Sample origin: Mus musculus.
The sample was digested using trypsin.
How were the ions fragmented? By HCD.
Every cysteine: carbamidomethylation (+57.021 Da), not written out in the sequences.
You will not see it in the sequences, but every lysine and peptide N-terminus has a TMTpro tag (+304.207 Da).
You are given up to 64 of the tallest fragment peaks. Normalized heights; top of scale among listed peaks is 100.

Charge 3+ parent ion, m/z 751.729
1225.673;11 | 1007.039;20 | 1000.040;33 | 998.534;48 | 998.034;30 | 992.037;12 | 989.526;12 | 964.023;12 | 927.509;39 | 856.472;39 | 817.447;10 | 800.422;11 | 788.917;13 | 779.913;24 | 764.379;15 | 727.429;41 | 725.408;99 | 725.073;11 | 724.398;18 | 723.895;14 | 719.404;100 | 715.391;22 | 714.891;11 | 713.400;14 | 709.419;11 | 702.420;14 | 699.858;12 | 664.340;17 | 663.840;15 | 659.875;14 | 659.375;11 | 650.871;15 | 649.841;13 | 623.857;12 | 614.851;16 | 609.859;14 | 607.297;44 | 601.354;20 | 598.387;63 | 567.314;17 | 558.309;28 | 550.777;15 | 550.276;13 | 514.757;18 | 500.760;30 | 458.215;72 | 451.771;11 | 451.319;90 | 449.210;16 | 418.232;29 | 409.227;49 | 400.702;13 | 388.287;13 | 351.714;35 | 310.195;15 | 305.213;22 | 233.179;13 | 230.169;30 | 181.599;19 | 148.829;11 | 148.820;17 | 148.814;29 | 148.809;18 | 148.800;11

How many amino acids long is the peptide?
It has 14 residues.

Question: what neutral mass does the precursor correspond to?
Result 2252.165 Da; calc: (m/z − 1.00728) × 3.

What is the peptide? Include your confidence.
TGRT[+79.9663]DIANLAEEFK (confidence 95%)

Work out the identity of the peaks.
mz,ion
451.32,y(1)+
598.39,y(2)+
727.43,y(3)+
856.47,y(4)+
927.51,y(5)+
1225.67,y(8)+
310.20,b(3)++
400.70,b(4)++
458.22,b(5)++
514.76,b(6)++
550.28,b(7)++
607.30,b(8)++
663.84,b(9)++
709.42,y(3)-H2O+
702.42,b(4)-H3PO4+
351.71,b(4)-H3PO4++
817.45,b(5)-H3PO4+
409.23,b(5)-H3PO4++
449.21,b(5)-H2O++
558.31,b(8)-H3PO4++
614.85,b(9)-H3PO4++
714.89,b(11)-H3PO4++
305.21,whole tag
550.78,b(7)++ 13C
664.34,b(9)++ 13C

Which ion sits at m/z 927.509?
That peak, m/z 927.509, is y(5)+: the last 5 residues (AEEFK), charge 1+.

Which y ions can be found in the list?
y1, y2, y3, y4, y5 and y8.

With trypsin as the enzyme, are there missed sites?
The chain stayed uncut after R3, which makes 1.